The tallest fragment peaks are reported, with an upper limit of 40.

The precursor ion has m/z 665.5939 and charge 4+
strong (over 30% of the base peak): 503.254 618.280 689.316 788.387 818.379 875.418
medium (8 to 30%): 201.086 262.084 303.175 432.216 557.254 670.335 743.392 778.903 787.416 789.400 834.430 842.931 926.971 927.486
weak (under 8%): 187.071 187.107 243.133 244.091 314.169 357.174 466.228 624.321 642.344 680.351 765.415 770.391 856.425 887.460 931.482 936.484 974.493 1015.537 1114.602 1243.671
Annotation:
internal-AD: 187.071
internal-VS: 187.107
b2: 201.086
internal-EI: 243.133
internal-EN: 244.091
y2: 303.175
b3: 314.169
internal-IEN: 357.174
y3: 432.216
y4: 503.254
b5: 557.254
y5: 618.280
b16^3+: 624.321
a6: 642.344
b6: 670.335
y6: 689.316
b13-NH3^2+: 770.391
b13^2+: 778.903
y7: 788.387
b14^2+: 842.931
y8: 875.418
b16-H2O^2+: 926.971
y9: 974.493
Leading candidate: AEIENIKKQC(+57.02)QTLQVSVADAEQR isolated at M+1
Probability correct: 90%
Close rivals: none in contention
Mods: carbamidomethylation on C10; Molecular formula: C110H188N34O40S; Monoisotopic mass: 2657.3443 Da; Protein match: Keratin, type II cytoskeletal 4 (KRT4, P19013); Position in protein: 367-389; Species: Homo sapiens; Neutral mass: 2658.346 Da (M+1 peak); Stretches of unproven order: A1-E2, E4-N5, K7-L13, Q22-R23

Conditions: The sample was obtained from Homo sapiens. Conditions of this sample: material: urine; method: MStern blot, Q Exactive, 75 min gradient, DDA. Proteolysis: trypsin. How were the ions fragmented? By HCD.